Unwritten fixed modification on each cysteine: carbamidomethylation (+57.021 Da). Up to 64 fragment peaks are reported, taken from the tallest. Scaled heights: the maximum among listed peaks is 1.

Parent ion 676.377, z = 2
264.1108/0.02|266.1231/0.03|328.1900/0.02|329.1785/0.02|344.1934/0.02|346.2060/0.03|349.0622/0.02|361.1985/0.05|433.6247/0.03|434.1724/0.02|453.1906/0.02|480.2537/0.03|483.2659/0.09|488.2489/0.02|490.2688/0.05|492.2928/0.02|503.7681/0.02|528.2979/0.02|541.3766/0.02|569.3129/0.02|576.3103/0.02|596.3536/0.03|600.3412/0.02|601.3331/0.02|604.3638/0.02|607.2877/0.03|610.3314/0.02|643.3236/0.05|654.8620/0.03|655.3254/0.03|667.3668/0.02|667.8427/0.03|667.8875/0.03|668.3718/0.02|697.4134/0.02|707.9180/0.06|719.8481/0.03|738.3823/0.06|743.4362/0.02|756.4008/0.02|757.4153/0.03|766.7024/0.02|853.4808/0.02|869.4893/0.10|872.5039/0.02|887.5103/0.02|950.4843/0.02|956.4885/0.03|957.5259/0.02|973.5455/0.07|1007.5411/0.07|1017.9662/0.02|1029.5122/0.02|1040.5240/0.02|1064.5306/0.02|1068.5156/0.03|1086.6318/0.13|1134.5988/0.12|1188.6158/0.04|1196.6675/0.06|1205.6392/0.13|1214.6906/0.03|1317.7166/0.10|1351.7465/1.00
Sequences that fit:
1) HQITYLIHQAK: very strong
Mods: none; Elemental formula: C62H98N18O16; Theoretical neutral mass: 1350.7408 Da; Matched intensity: 67%; Backbone bonds with an ion: 10 of 10; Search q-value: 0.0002; Source protein: Papillary Renal Cell carcinoma (Translocation-associated) (Prcc, Q9EQC8); Protein positions: 455-465; Protein's organism: Mus musculus; Observed mass: 1350.739 Da; Order taken from the database: none
Fragment ions:
266.12 → b2
329.18 → y3-NH3
346.21 → y3
361.20 → b3-H2O
480.25 → b4
483.27 → y4
492.29 → internal LIHQ
503.77 → b8++
596.35 → y5
643.32 → b5
667.37 → precursor-H2O++
738.38 → b6-H2O
756.40 → b6
869.49 → b7
872.50 → y7
973.55 → y8
1086.63 → y9
1134.60 → b9
1188.62 → b10-NH3
1196.67 → y10-H2O
1205.64 → b10
1214.69 → y10
1351.75 → precursor

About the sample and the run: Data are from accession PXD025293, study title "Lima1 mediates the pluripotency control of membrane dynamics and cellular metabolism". Sample origin: Mus musculus. Conditions of this sample: treatment: proximity-dependent biotinylation of Lima1 interactors; extract: anti-biotin antibody enrichment of biotinylated peptides. Proteolytic enzyme: trypsin. The instrument used was timsTOF Pro. Multiply charged fragments may be listed at their singly charged m/z, since the data were charge-deconvoluted.